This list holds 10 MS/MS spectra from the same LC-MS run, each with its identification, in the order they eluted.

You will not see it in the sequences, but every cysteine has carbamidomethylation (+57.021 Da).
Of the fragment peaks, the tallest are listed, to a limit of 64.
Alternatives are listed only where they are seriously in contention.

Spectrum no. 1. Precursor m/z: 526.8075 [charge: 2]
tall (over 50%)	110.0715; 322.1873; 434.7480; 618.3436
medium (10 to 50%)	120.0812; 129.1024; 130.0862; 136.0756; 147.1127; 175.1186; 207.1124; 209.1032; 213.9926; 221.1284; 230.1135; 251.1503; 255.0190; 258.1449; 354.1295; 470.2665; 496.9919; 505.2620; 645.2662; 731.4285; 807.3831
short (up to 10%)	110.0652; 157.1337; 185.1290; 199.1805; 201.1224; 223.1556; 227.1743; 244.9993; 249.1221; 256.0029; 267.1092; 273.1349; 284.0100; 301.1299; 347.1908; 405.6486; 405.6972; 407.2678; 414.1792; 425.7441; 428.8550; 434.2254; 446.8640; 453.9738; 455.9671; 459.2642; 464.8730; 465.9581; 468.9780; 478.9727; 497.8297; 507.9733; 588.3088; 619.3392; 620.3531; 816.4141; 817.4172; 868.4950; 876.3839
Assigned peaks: immonium H (110.0715); y1-18 (129.1024); y1-17 (130.0862); y1 (147.1127); a2 (157.1337); b2 (185.1290); int(LL-28) (199.1805); int(AH) (209.1032); int(HL-28) (223.1556); int(LL) (227.1743); int(ASA) (230.1135); int(HL) (251.1503); y2-18 (258.1449); b3 (322.1873); y3 (347.1908); y8-18^2 (425.7441); y4 (434.2254); y8^2 (434.7480); y9^2 (470.2665); y5 (505.2620); y6 (618.3436); y7 (731.4285); y8 (868.4950)
Interpretation: LAHLLASAQ[Deamidated]K
Probability: 99%

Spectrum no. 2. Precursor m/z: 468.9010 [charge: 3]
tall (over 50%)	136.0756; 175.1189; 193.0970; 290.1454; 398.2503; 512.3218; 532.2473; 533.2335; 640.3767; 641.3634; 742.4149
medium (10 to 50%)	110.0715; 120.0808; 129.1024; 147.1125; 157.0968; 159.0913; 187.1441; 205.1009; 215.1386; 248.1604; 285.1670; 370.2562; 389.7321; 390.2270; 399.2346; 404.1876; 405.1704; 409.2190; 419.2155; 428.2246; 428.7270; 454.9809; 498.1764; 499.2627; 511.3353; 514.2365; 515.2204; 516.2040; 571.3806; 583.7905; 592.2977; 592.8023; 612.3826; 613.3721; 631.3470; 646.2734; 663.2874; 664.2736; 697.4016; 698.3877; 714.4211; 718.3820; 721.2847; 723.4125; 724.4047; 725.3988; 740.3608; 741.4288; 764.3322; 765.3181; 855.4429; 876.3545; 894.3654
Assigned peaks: y1 (175.1189); b2 (285.1670); y2 (290.1454); a3 (370.2562); b3 (398.2503); y3 (405.1704); b7-17^2 (428.2246); b4 (511.3353); y4-18 (515.2204); y4-17 (516.2040); y4 (533.2335); a5 (612.3826); b5 (640.3767); y5 (664.2736); b6-18 (723.4125); b6-17 (724.4047); b6 (741.4288); y6 (765.3181); b7-17 (855.4429); y7-18 (876.3545); y7 (894.3654)
Interpretation: RQILETMQN[Deamidated]DR
Probability: 90%
Alternative assignments: RQILETMQ[Deamidated]NDR, probability 10%

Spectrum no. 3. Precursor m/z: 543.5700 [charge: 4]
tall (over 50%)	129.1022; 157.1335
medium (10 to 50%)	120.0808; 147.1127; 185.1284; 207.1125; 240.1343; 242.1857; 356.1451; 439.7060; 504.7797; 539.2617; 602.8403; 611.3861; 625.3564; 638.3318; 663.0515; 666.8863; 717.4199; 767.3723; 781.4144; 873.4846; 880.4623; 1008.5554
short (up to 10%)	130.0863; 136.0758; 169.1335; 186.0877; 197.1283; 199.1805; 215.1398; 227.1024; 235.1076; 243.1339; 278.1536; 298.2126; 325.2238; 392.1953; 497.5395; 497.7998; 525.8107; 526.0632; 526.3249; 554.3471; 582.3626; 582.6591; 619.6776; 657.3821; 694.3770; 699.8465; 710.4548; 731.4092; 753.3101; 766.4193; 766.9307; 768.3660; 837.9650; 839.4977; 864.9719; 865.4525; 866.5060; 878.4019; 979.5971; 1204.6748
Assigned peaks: immonium F (120.0808); y1-18 (129.1022); y1-17 (130.0863); y1 (147.1127); a2 (157.1335); int(PV-28) (169.1335); b2 (185.1284); int(AN) (186.0877); int(PV) (197.1283); int(LE-28) (215.1398); int(LK) (242.1857); int(LE) (243.1339); y2 (278.1536); b3 (298.2126); int(KPV) (325.2238); y3 (392.1953); y17^4 (497.5395); y8^2 (504.7797); y18^4 (525.8107); y18^4 isotope (526.0632); y4 (539.2617); b11^2 (582.3626); y15^3 (582.6591); y10^2 (602.8403); b6 (611.3861); y16^3 (625.3564); y5 (638.3318); y17^3 (663.0515); y11^2 (666.8863); b7 (710.4548); y12^2 (731.4092); y6 (767.3723); y14^2 (837.9650); b8 (839.4977); y15-17^2 (864.9719); y15^2 (873.4846); y7 (880.4623); y8 (1008.5554); y10 (1204.6748)
Interpretation: ALLKANVEKPVKLEVFNMK
Probability: 99%

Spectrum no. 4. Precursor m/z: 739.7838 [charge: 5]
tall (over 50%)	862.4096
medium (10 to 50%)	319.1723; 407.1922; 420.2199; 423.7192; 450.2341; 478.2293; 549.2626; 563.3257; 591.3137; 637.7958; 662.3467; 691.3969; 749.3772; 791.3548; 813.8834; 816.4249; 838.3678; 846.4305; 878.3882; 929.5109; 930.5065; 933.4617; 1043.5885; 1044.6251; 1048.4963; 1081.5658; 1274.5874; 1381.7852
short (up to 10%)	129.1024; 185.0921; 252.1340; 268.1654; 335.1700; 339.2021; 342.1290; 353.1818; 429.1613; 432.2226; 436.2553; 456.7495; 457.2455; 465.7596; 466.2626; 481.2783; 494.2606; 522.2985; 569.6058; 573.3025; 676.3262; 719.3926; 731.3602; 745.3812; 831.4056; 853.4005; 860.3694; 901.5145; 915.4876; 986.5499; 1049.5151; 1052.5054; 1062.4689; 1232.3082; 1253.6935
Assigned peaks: int(PS) (185.0921); int(PPG) (252.1340); int(PLG) (268.1654); y3 (319.1723); int(PLGA) (339.2021); int(PED) (342.1290); int(PPGT) (353.1818); int(PPPD) (407.1922); y4 (420.2199); y8^2 (423.7192); int(PEDS) (429.1613); int(PLGAP) (436.2553); int(PPGTP) (450.2341); b10-18^2 (456.7495); b10-17^2 (457.2455); b10^2 (465.7596); int(PPSAL) (466.2626); int(PPPDA) (478.2293); b5 (481.2783); int(PPDAL) (494.2606); b11^2 (522.2985); y5 (549.2626); int(PPPDAL) (591.3137); y12^2 (637.7958); y6 (662.3467); b15^2 (691.3969); y7 (749.3772); y16^2 (813.8834); y8 (846.4305); y17-18^2 (853.4005); y17^2 (862.4096); b10 (930.5065); y9 (933.4617); b21^2 (986.5499); b11 (1043.5885); y10 (1048.4963); precursor^3 (1232.3082); y12 (1274.5874); b15 (1381.7852)
Interpretation: KPPGTPPPSALPLGAPPPDALPPGPTPEDSPSLETGSR
Probability: 90%

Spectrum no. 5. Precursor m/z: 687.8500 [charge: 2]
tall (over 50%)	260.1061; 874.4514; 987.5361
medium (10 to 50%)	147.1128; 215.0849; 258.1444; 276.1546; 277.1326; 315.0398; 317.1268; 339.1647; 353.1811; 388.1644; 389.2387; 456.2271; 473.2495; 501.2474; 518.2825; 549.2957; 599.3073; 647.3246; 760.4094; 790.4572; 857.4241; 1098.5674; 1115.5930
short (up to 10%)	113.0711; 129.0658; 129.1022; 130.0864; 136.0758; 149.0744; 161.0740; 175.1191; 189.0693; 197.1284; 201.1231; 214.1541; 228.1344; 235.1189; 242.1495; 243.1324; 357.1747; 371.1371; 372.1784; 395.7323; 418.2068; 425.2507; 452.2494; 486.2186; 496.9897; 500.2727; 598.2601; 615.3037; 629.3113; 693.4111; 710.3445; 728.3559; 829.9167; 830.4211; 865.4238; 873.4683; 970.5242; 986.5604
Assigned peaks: b2 (129.0658); y1-18 (129.1022); y1-17 (130.0864); y1 (147.1128); int(GM-28) (161.0740); int(GM) (189.0693); int(QL-28) (214.1541); int(LN) (228.1344); int(QL) (242.1495); int(LE) (243.1324); y2-18 (258.1444); b3 (260.1061); y2 (276.1546); int(GMQ) (317.1268); int(NLE-18) (339.1647); int(NLE) (357.1747); b4-17 (371.1371); int(LEE) (372.1784); b4 (388.1644); y3 (389.2387); int(NLEE) (486.2186); y4-18 (500.2727); b5 (501.2474); y4 (518.2825); y9-18^2 (549.2957); b6-17 (598.2601); y5-18 (629.3113); y5 (647.3246); y6 (760.4094); b8 (857.4241); y7 (874.4514); y8 (987.5361); y9-17 (1098.5674); y9 (1115.5930)
Interpretation: AGMQLNLEELQ[Deamidated]K
Probability: 99%

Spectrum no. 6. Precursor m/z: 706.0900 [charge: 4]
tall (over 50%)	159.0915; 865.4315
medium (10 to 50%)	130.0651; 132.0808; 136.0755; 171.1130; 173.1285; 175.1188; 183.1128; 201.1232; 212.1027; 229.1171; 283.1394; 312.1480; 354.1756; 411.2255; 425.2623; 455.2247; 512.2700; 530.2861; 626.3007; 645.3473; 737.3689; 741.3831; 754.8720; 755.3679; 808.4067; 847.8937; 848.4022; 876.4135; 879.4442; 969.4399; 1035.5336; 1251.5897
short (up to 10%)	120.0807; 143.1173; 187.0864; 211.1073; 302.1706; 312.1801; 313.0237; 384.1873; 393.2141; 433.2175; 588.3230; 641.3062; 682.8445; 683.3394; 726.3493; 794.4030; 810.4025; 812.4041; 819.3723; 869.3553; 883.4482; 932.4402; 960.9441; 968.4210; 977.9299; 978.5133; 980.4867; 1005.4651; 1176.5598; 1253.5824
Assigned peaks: immonium Y (136.0755); int(LG-28) (143.1173); immonium W (159.0915); int(LG) (171.1130); y1 (175.1188); a2 (201.1232); b2-18 (211.1073); int(PN) (212.1027); b2 (229.1171); int(PNA) (283.1394); a3 (302.1706); y2 (312.1801); int(PNAA) (354.1756); int(TPNA) (384.1873); b4-18 (411.2255); y3 (425.2623); y7^2 (433.2175); b5-18 (512.2700); b5 (530.2861); y4 (588.3230); y5 (645.3473); y12^2 (683.3394); b7 (741.3831); y14^2 (755.3679); b8-18 (794.4030); y6 (808.4067); b8 (812.4041); y16^2 (848.4022); y7 (865.4315); b9 (883.4482); y18-18^2 (960.9441); y8 (978.5133); y19^2 (1005.4651); y9 (1035.5336)
Interpretation: EVTVTPNAAWGGEGSLGCGIGYGYLHR
Probability: 99%

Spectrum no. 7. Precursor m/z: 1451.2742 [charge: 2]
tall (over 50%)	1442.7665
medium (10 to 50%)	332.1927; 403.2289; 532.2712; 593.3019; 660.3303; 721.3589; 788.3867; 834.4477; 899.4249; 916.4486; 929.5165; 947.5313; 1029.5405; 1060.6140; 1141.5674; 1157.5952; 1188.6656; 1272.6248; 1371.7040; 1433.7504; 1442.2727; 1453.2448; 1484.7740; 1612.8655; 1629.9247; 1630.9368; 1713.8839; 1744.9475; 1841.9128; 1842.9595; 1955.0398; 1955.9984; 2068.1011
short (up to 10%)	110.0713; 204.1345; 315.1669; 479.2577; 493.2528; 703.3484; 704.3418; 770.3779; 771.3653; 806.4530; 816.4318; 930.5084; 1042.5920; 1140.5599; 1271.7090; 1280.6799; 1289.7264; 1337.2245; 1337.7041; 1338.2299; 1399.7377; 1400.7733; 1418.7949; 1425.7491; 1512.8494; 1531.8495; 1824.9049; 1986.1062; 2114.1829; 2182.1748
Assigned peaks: immonium H (110.0713); y2 (204.1345); y3-17 (315.1669); y3 (332.1927); y4 (403.2289); b4 (479.2577); int(LHNQ) (493.2528); y5 (532.2712); b5 (593.3019); y6 (660.3303); b6-18 (703.3484); b6-17 (704.3418); b6 (721.3589); y7-18 (770.3779); y7-17 (771.3653); y7 (788.3867); b14-18^2 (806.4530); b7-18 (816.4318); b7 (834.4477); y8-17 (899.4249); y8 (916.4486); b8-18 (929.5165); b8-17 (930.5084); b8 (947.5313); y9 (1029.5405); b9-18 (1042.5920); b9 (1060.6140); y10-17 (1140.5599); y10 (1157.5952); b10 (1188.6656); b11-18 (1271.7090); y11 (1272.6248); y22^2 (1280.6799); b11 (1289.7264); y23^2 (1337.2245); y12 (1371.7040); b12-17 (1400.7733); precursor-18^2 (1442.2727); precursor-17^2 (1442.7665); y13 (1484.7740); b13-18 (1512.8494); b14 (1629.9247); b14 isotope (1630.9368); y15 (1713.8839); b15 (1744.9475); y16-17 (1824.9049); y16 (1841.9128); y17 (1955.0398); b17 (1986.1062); y18 (2068.1011); b18 (2114.1829)
Interpretation: EVLHNQLLLQTQLVDQLQQQEAQGK
Probability: 99%

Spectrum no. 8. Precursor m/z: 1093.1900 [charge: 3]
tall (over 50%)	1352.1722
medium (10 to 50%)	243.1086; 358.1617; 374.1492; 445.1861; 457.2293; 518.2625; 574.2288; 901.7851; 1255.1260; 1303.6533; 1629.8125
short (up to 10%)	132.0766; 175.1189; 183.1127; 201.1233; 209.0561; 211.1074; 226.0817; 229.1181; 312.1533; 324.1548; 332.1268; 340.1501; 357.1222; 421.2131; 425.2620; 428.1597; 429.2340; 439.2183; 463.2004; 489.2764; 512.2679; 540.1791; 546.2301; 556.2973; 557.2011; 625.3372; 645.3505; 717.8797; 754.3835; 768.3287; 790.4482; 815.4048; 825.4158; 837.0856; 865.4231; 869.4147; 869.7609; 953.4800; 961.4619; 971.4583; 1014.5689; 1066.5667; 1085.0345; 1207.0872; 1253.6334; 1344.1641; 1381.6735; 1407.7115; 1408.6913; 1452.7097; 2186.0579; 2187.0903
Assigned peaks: y1 (175.1189); int(EV-28) (201.1233); int(EV-18) (211.1074); b2-17 (226.0817); int(EV) (229.1181); b2 (243.1086); int(EPP) (324.1548); int(MAE) (332.1268); int(EVE-18) (340.1501); b3-17 (357.1222); int(EVE) (358.1617); b3 (374.1492); y3 (425.2620); b4-17 (428.1597); b4 (445.1861); int(PPPPE) (518.2625); a5 (546.2301); b5-17 (557.2011); b5 (574.2288); y5 (625.3372); y6 (754.3835); b7 (768.3287); y7 (825.4158); y8 (953.4800); y9 (1066.5667); y20-17^2 (1085.0345); y23^2 (1255.1260); y24^2 (1303.6533); y25^2 (1352.1722)
Interpretation: NQMAEPPPPEPPAGPSEVEQQLQAEAEHLR with an M+1 precursor
Probability: 90%

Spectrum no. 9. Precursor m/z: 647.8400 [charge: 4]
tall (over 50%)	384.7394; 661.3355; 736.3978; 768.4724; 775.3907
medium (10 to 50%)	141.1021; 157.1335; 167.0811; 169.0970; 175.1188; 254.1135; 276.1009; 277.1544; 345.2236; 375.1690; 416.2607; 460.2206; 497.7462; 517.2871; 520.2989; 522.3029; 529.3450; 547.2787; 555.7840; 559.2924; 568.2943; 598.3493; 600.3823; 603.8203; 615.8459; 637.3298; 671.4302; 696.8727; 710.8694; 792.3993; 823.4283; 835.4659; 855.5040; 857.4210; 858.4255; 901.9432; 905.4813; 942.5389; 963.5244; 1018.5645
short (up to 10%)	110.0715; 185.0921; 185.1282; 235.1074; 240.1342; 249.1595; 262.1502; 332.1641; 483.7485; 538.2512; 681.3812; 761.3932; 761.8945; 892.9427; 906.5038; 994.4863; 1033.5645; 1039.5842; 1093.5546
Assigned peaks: immonium H (110.0715); int(PA-28) (141.1021); int(AL-28) (157.1335); int(PS-18) (167.0811); int(PA) (169.0970); y1 (175.1188); int(PS) (185.0921); int(AL) (185.1282); int(PAA) (240.1342); b8^3 (332.1641); y3 (345.2236); y8^2 (384.7394); y4 (416.2607); b8^2 (497.7462); y11^2 (520.2989); y5 (529.3450); b9^2 (547.2787); y6 (600.3823); b10^2 (603.8203); b11^2 (661.3355); b12^2 (710.8694); y8 (768.4724); b13^2 (775.3907); y9 (855.5040); b7 (857.4210); b15-18^2 (858.4255); b16-18^2 (901.9432); y10 (942.5389); b8 (994.4863); y11 (1039.5842); b9 (1093.5546)
Interpretation: RASEQVWHVLDVEPSSPAALAGLR
Probability: 90%

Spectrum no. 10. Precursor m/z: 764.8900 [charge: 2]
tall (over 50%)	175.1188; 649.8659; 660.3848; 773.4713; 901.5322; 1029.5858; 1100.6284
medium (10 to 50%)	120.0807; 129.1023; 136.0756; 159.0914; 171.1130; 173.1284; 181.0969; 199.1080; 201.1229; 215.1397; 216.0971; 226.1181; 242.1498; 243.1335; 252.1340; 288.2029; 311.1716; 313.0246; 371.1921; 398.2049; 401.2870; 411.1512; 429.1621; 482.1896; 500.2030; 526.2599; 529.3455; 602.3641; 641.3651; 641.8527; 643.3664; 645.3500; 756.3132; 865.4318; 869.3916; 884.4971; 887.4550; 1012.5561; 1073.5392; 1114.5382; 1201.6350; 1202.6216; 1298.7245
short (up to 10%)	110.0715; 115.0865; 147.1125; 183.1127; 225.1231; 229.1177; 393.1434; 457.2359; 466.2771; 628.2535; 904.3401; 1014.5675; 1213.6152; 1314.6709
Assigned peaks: int(PT-28) (171.1130); y1 (175.1188); int(PT-18) (181.0969); int(PT) (199.1080); int(QI) (242.1498); y2 (288.2029); int(PTAQ) (398.2049); y3 (401.2870); b4-18 (411.1512); b4 (429.1621); b5-18 (482.1896); b5 (500.2030); int(PTAQQ) (526.2599); y4 (529.3455); b6 (628.2535); y5-17 (643.3664); y11^2 (649.8659); y5 (660.3848); b7 (756.3132); y6 (773.4713); b8 (869.3916); y7-17 (884.4971); y7 (901.5322); y8-17 (1012.5561); y8 (1029.5858); y9 (1100.6284); y11 (1298.7245)
Interpretation: DN[Deamidated]PTAQQIMQLLR
Probability: 99%

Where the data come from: Sample species: Homo sapiens. Enzyme: trypsin. How were the ions fragmented? By HCD.